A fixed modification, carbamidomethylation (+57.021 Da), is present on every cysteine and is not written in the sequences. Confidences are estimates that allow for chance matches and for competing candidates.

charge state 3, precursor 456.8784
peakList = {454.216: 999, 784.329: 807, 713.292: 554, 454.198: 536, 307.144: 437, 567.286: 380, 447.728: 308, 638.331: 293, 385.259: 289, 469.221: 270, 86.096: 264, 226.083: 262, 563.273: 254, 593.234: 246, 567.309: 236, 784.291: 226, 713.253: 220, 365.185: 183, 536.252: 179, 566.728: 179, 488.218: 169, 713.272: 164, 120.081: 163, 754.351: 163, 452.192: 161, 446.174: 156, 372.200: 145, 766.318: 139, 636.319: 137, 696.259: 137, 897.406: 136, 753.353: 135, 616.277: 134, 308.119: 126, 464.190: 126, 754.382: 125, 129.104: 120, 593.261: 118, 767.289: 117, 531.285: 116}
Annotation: y2 (307.14) | y3 (454.22) | y4 (567.29) | y5 (638.33) | y6 (753.35) | y9++ (563.27) | b5 (616.28) | y1-H2O (129.10) | b2-H2O (226.08) | b4-H2O (469.22) | b6-H2O (713.29) | b7-H2O (784.33) | b8-H2O (897.41) | immonium L/I (86.10) | immonium F (120.08)
Top hit: ENSREDALFCK
Chance of being right: 0.99
Alternatives: none found
Modified residues: only the fixed ones
Theoretical neutral mass: 1367.6140 Da
Mass error: -0.4 ppm
Matched intensity: 53%
Bonds covered: 6 of 10
Species: Homo sapiens
Observed mass: 1367.613 Da

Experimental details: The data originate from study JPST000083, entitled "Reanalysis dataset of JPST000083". The sample was taken from Homo sapiens. Conditions of this sample: strain: 414C2 induced pluripotent stem cell line; material: cells. The sample was digested using trypsin. The data come from TripleTOF 5600.